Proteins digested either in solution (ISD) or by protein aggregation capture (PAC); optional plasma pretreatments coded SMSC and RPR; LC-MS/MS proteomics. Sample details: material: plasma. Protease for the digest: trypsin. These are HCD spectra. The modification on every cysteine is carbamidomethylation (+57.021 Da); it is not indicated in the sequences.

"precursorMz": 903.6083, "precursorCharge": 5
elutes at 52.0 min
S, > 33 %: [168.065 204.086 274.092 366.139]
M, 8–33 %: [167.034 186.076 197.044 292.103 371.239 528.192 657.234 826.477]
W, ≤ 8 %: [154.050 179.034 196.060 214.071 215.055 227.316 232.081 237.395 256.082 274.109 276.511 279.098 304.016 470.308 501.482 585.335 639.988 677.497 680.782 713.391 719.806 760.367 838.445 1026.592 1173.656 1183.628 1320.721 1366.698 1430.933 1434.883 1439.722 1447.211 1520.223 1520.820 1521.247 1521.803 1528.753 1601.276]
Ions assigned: 371.239: y3 +PVR; 470.308: y4 +V; 585.335: y5 +D; 713.391: y6 +Q; 826.477: y7 +L; 1026.592: y9 +TV; 1173.656: y10 +F; 1320.721: y11 +F; 168.065: HexNAc-2H2O oxonium; 186.076: HexNAc-H2O oxonium; 204.086: HexNAc oxonium; 366.139: HexHexNAc oxonium; 528.192: Hex2HexNAc oxonium; 1183.628: Y1^2; 1447.211: Y4^2
Sequence: VSNQTLSLFFTVLQDVPVR carrying about 2351 Da of N-glycan of unsettled composition (0.90)
Observed mass: 4513.005 Da